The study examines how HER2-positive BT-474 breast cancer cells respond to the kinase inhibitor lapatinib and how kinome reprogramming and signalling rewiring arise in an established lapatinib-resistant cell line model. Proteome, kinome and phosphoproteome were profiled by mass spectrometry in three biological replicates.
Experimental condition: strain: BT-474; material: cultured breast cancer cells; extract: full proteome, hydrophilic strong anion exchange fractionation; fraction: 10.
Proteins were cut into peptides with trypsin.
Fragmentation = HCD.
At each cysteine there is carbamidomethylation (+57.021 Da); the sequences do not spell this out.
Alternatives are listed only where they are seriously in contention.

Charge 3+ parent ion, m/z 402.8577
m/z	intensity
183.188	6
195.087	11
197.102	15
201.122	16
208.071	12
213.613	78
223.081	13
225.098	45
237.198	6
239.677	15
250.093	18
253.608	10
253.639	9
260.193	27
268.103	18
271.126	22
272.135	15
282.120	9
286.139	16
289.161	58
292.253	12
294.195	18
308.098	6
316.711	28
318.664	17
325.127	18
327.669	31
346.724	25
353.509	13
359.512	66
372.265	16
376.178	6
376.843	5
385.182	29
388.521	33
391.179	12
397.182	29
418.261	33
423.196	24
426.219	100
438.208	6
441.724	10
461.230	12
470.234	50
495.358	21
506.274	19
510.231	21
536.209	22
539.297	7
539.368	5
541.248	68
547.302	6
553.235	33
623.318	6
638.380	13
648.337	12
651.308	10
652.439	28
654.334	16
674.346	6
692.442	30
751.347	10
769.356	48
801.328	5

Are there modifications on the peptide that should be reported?
Yes. What should be reported: carbamylation on the N-terminus.

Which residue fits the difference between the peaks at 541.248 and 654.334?
Gap of 113.086 observed, consistent with residue mass 113.084 for leucine or isoleucine (L/I).

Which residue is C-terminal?
That is arginine (R).

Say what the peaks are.
426.219 (y3), 213.613 (y3++), 541.248 (y4), 359.512 (y9+++), 289.161 (y2), 470.234 (y8++), 769.356 (y6), 553.235 (b5), 327.669 (y5++), 385.182 (y6++), 397.182 (p-NH3+++), 423.196 (HGID internal), 271.126 (y4++), 325.127 (b3), 268.103 (b2), 250.093 (b2-H2O), 318.664 (y5-H2O++), 286.139 (GID internal), 654.334 (y5), 272.135 (y2-NH3), 391.179 (b7++), 461.230 (y8-H2O++), 195.087 (HG internal), 441.724 (y7++), 751.347 (y6-H2O), 376.178 (y6-H2O++), 438.208 (b4)

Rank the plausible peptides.
[Carbamyl]-SHGIDLDHNR
Estimated confidence: high, 99%